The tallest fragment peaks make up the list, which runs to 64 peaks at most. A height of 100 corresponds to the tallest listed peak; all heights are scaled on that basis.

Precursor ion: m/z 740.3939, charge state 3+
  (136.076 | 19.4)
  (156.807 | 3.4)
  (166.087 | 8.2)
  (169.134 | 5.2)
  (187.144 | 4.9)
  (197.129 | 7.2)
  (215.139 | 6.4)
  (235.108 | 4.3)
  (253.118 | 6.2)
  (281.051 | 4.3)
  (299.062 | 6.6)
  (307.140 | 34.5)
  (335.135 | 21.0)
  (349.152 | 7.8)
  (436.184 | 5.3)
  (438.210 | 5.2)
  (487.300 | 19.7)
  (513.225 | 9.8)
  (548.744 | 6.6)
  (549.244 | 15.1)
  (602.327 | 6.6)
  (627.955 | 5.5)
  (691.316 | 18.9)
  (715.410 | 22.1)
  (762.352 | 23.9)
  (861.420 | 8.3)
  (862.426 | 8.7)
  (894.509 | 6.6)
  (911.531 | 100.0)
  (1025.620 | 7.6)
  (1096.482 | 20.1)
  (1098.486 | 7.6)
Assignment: [Carbamidomethyl]-NYPEGHQAAAVLPVLDLAQR
Probability: 40%
Other possibilities: something unlisted, probability 60%
Measured neutral mass: 2218.160 Da
What each peak is: y4 (487.300), y5 +D (602.327), y6 +L (715.410), y8 +PV (911.531), b2 +[Carbamidomethyl]-NY (335.135), b9++ (513.225), b10 +A (1096.482), b10++ (548.744), a2 (307.140), int PV-CO (169.134), int PV (197.129), int PEGHQ (549.244), imm(Y) (136.076)

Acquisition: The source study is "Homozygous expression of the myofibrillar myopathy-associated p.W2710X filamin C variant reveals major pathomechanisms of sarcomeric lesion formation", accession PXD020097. Sample origin: Mus musculus. Sample details: material: soleus muscle fiber sarcoplasm, laser-microdissected; extract: tryptic digest. Digestion: trypsin. Mass spectrometer: Q Exactive.